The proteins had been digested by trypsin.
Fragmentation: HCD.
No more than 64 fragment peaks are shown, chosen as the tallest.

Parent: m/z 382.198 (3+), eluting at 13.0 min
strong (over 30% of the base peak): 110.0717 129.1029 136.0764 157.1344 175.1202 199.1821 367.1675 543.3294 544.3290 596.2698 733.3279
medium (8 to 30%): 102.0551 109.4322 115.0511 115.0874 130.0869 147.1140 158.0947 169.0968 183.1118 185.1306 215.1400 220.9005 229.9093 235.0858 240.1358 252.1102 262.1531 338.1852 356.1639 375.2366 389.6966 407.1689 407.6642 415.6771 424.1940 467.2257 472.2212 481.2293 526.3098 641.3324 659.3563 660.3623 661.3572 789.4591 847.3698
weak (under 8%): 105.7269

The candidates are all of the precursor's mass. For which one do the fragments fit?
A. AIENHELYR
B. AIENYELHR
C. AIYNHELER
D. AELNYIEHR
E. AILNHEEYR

Answer: E (AILNHEEYR). How many b and y ions does each candidate match? 3 for A, 2 for B, 2 for C, 1 for D and 9 for E.

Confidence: very strong
Fragment assignments:
y1	175.1202
y2	338.1852
y3	467.2257
y4	596.2698
y5	733.3279
y5^2	367.1675
y6	847.3698
y6^2	424.1940
b2	185.1306
y1-17	158.0947
y6-17^2	415.6771
y7-17^2	472.2212
a2	157.1344
int NH	252.1102
Imm-E	102.0551
Imm-H	110.0717
Imm-Y	136.0764